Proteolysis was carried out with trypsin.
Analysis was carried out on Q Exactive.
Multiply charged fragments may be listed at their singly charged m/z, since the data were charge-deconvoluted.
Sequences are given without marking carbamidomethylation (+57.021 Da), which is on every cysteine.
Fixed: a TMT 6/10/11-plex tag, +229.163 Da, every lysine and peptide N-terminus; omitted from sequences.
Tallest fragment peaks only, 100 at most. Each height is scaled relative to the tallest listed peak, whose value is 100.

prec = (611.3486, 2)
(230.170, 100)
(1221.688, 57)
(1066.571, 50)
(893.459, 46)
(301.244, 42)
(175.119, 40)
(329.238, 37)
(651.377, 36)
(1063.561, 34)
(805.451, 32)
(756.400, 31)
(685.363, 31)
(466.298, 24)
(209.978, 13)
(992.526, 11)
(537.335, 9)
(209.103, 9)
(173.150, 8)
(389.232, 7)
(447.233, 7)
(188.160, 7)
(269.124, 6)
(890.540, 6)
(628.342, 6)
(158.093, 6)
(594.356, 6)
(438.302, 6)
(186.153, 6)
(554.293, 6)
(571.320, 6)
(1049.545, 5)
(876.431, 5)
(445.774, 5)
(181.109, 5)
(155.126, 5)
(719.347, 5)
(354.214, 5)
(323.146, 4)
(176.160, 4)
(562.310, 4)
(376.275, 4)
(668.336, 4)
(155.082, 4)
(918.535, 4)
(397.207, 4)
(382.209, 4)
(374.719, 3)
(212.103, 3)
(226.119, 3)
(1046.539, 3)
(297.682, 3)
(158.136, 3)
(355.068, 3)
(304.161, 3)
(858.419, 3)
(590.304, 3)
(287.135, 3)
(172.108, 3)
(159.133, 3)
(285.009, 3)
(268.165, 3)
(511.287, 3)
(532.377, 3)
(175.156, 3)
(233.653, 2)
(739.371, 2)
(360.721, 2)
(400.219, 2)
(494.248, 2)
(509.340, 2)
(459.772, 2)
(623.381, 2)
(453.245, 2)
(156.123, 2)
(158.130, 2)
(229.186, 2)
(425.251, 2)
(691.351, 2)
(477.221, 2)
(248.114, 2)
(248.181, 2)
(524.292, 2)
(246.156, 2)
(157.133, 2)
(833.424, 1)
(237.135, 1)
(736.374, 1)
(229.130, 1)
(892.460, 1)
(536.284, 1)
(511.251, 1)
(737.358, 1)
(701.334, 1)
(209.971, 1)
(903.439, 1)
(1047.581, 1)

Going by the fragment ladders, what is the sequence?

Neutral precursor mass: 1220.683 Da, from m/z 611.3486 at charge 2+.

Here is the y series, read from the C-terminus and starting from water plus a proton (19.018):
y1 175.119: +156.101 = R
y2 304.161: +129.042 = E
y ion 571.320: +267.159 = a stretch that the mass alone does not identify
y ion 628.342: +57.022 = G
y ion 685.363: +57.021 = G
y ion 756.400: +71.037 = A
y ion 893.459: +137.059 = H
Subtract the last y ion from the whole peptide (MH+): 328.23 = V with the terminal +229.16

b ions in order from the N-terminus, measured from a proton (1.007):
b1 329.238: +328.231 = V with the terminal +229.16
b2 466.298: +137.060 = H
b3 537.335: +71.037 = A
b4 594.356: +57.021 = G
b5 651.377: +57.021 = G
b7 805.451: +154.074 = a gap that could be G + P
b8 918.535: +113.084 = L/I
b9 1047.581: +129.046 = E
Step from the last b ion to MH+ less water: 156.10 = R

The steps fix VHAGG[154.074 Da]LER, where a mass stands for residues that they leave open. L stands for leucine or isoleucine, which have the same mass.

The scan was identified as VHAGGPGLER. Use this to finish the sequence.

PG weighs 154.074, for the gap of 154.074.
Total: 1220.683 Da calculated, 1220.683 Da from the precursor.

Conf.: 0.99
Matched peaks: 155.082 = internal GP, 158.093 = y1-NH3, 175.119 = y1, 181.109 = internal HA-CO, 209.103 = internal HA, 212.103 = internal GGP, 230.170 = tag ion, 268.165 = internal PGL, 269.124 = internal GGPG, 287.135 = y2-NH3, 301.244 = a1, 304.161 = y2, 323.146 = internal HAGG, 329.238 = b1, 374.719 = b6++, 397.207 = internal PGLE, 400.219 = y3-NH3, 438.302 = a2, 447.233 = y9++, 459.772 = b8++, 466.298 = b2, 509.340 = a3, 524.292 = b9++, 537.335 = b3, 554.293 = y5-NH3, 571.320 = y5, 594.356 = b4, 623.381 = a5, 628.342 = y6, 651.377 = b5, 668.336 = y7-NH3, 685.363 = y7, 739.371 = y8-NH3, 756.400 = y8, 805.451 = b7, 876.431 = y9-NH3, 890.540 = a8, 893.459 = y9, 918.535 = b8, 1047.581 = b9, 1221.688 = parent